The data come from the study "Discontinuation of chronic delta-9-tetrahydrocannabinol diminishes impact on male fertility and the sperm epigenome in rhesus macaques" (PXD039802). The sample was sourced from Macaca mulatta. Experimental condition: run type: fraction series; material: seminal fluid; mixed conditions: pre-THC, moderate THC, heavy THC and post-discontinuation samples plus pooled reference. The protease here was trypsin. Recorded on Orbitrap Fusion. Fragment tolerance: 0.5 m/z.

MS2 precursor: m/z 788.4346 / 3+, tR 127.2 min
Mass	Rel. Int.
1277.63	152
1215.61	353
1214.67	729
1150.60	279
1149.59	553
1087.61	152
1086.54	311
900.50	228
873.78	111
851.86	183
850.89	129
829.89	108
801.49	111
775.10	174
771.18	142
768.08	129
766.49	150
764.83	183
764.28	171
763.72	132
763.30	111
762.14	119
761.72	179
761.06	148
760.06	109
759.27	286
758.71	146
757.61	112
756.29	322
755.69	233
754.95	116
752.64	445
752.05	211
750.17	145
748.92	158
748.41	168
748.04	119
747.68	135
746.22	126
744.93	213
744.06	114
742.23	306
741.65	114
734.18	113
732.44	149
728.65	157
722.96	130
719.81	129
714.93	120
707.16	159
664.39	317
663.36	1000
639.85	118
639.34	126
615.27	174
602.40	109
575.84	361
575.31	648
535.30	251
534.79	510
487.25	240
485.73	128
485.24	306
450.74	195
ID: (+304.21)-APEAQVSVQPNFQPDK(+304.21) [0.70] / other [0.30]
Precursor neutral mass: 2362.282 Da
Peak labels: 663.36 -> y3 | 1214.67 -> b9 | 575.31 -> y7++ | 1149.59 -> y7 | 534.79 -> b8-H2O++ | 1215.61 -> b9 iso1 | 664.39 -> y3 iso1 | 1086.54 -> b8 | 1150.60 -> y7 iso1 | 900.50 -> b6 | 1277.63 -> y8 | 1087.61 -> b8 iso1 | 732.44 -> y10++ | 850.89 -> b13++ | 639.34 -> y8++ | 801.49 -> b5 | 602.40 -> b3